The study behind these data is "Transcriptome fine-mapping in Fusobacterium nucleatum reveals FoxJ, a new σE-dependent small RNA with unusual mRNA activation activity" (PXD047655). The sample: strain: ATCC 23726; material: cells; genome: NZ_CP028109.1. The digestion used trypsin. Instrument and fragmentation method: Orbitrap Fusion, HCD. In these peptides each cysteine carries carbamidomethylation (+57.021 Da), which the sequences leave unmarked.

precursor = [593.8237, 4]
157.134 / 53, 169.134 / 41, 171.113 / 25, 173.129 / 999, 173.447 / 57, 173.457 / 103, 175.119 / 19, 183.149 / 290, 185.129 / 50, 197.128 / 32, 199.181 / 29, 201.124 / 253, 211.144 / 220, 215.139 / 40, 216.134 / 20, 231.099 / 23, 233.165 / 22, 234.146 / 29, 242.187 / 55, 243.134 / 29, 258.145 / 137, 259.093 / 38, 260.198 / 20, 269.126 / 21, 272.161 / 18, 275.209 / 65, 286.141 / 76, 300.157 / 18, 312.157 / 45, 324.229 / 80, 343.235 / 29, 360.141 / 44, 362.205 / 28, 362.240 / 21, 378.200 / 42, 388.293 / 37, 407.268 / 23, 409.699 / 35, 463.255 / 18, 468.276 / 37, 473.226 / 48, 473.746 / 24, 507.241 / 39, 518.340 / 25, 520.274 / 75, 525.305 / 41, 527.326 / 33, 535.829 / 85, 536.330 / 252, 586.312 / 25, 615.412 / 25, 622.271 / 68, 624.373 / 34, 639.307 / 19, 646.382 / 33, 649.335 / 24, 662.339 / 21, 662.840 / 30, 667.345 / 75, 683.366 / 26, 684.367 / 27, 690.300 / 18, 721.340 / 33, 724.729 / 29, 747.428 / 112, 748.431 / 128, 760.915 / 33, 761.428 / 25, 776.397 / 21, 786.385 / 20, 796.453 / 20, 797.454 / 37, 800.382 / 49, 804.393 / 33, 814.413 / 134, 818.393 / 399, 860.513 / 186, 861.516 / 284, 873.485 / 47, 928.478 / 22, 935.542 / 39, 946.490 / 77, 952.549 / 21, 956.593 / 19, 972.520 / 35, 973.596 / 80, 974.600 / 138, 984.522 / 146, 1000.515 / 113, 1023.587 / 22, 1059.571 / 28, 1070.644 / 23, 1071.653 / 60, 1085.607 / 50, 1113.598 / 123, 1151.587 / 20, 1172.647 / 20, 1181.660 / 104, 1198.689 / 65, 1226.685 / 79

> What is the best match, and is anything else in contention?
TVEEIERFPVIIKPVDEGSSK
Chance of being right: 0.99

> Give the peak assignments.
234.146 y2 | 378.200 y4 | 507.241 y5 | 622.271 y6 | 721.340 y7 | 818.393 y8 | 409.699 y8^2 | 946.490 y9 | 473.746 y9^2 | 1059.571 y10 | 1172.647 y11 | 724.729 y19^3 | 201.124 b2 | 1113.598 b20^2 | 216.134 y2-H2O | 800.382 y8-H2O | 928.478 y9-H2O | 312.157 b3-H2O | 173.129 a2